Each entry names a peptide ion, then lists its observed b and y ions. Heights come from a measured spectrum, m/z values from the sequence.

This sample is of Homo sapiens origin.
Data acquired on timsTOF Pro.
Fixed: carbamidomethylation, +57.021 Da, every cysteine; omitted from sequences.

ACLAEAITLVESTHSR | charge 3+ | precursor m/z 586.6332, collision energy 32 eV
345.16 65 b3
399.21 89 y3
500.26 56 y4
515.27 84 y9++
545.24 14 b5
587.29 42 y5
707.37 43 y13++
716.33 42 y6
729.36 27 b7
815.40 69 y7
830.41 44 b8
928.48 100 y8
1029.53 65 y9
1042.56 44 b10
1142.62 56 y10
1213.65 17 y11

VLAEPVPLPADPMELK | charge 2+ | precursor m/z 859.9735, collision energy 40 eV
213.16 77 b2
413.24 89 b4
510.29 38 b5
609.36 100 b6
617.33 72 y5
706.41 67 b7
732.36 57 y6
819.50 70 b8
900.45 50 y8
1102.61 37 b11
1110.59 89 y10
1209.65 34 y11
1306.71 57 y12
1506.79 26 y14

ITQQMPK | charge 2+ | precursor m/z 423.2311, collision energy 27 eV
375.21 53 y3
471.26 33 b4
503.26 36 y4
631.32 31 y5
732.37 100 y6

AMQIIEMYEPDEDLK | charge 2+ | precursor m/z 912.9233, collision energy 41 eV
331.14 80 b3
444.23 85 b4
557.31 100 b5
716.35 84 y6
817.39 61 b7
845.39 45 y7
1008.45 56 y8
1206.55 59 b10
1268.54 60 y10
1381.62 83 y11

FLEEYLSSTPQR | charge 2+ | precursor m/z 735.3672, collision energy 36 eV
261.16 7 b2
303.18 6 y2
390.20 30 b3
400.23 22 y3
501.28 9 y4
519.24 19 b4
588.31 46 y5
675.34 100 y6
682.31 25 b5
788.43 62 y7
795.39 6 b6
882.42 6 b7
951.49 57 y8
1070.50 4 b9
1080.53 22 y9
1209.57 14 y10
1295.62 3 b11
1322.66 3 y11

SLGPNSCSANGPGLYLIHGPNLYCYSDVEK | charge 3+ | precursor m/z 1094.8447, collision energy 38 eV
375.22 65 y3
716.30 51 b7
874.37 88 b9
988.42 23 b10
1387.62 59 y11
1407.65 100 y25++